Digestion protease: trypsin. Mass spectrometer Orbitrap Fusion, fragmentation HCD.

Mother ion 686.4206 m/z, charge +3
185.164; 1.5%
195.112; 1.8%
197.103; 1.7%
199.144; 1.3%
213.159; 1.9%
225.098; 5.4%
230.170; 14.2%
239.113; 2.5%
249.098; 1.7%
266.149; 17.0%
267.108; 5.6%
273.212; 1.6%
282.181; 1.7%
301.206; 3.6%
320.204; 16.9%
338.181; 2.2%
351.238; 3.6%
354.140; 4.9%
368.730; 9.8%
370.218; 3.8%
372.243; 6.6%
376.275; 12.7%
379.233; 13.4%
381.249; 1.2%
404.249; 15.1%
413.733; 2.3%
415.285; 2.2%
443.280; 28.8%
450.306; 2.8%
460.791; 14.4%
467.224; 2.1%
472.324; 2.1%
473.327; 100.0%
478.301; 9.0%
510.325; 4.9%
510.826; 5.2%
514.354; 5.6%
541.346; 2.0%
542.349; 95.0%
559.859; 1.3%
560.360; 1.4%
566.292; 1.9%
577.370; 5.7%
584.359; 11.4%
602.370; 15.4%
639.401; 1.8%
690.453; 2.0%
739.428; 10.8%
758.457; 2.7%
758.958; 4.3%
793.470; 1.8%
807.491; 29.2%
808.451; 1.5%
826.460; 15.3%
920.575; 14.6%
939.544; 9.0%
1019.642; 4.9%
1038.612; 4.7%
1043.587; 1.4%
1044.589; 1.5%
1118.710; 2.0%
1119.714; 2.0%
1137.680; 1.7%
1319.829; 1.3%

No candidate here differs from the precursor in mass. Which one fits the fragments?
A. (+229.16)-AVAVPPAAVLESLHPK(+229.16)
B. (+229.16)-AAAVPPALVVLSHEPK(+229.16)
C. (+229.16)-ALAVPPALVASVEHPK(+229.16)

B, sequence (+229.16)-AAAVPPALVVLSHEPK(+229.16).

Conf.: 0.99
Annotation: y1 +K(+229.16) (376.275), y2 +P (473.327), y3 +E (602.370), y4 +H (739.428), y4++ (370.218), y5 +S (826.460), y5++ (413.733), y6 +L (939.544), y7 +V (1038.612), y8 +V (1137.680), y12++ (758.457), b1 +(+229.16)-A (301.206), b2 +A (372.243), b3 +A (443.280), b4 +V (542.349), b5 +P (639.401), b7 +PA (807.491), b8 +L (920.575), b9 +V (1019.642), b10 +V (1118.710), y3-H2O (584.359), y5-H2O (808.451), a1 (273.212), a3 (415.285), a4 (514.354), int(LV-CO) (185.164), int(PP) (195.112), int(SH-CO) (197.103), int(VV) (199.144), int(LV) (213.159), int(SH) (225.098), int(HE-CO) (239.113), int(HE-H2O) (249.098), int(PPA) (266.149), int(HE) (267.108), int(PAL) (282.181), int(LSH) (338.181), int(SHE) (354.140), int(PPAL) (379.233), int(PALV) (381.249), int(LSHE) (467.224), int(PPALV) (478.301), int(PPALVV) (577.370), tag ion (230.170), y12++ M+1 (758.958), b10 M+1 (1119.714)